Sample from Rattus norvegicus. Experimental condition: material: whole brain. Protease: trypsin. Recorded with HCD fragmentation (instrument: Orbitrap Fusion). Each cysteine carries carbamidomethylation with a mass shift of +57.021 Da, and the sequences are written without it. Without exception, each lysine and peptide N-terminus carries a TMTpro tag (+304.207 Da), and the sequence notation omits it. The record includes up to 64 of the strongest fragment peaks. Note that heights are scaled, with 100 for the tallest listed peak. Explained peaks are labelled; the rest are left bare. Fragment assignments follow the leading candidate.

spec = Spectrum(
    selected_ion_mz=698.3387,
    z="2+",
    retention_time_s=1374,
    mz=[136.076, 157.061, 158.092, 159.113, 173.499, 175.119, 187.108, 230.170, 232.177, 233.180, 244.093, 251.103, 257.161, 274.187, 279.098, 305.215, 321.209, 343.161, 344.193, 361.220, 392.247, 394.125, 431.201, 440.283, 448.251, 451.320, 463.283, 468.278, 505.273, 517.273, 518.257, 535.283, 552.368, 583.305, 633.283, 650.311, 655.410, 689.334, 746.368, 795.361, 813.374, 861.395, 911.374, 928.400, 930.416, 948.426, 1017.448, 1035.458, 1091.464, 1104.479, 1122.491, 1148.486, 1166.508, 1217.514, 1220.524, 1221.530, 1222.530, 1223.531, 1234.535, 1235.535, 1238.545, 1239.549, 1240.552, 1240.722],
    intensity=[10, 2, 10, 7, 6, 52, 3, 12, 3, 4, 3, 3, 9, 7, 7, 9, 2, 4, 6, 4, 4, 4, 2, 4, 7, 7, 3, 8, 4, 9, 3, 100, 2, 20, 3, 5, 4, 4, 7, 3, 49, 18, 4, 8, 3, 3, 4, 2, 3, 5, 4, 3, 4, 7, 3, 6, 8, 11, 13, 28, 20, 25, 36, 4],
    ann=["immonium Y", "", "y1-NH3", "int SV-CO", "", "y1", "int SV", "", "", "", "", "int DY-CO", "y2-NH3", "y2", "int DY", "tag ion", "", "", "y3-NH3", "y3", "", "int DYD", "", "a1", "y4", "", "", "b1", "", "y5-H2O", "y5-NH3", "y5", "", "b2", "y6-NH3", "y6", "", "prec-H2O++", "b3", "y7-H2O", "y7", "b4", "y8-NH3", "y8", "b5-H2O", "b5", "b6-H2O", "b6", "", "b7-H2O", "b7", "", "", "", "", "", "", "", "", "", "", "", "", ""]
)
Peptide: YDYDSSSVR [0.99]
PTMs: only the fixed ones | Calculated monoisotopic mass: 1394.6639 Da | Error: -0.7 ppm | Bond coverage: 8 of 8 | Observed mass: 1394.663 Da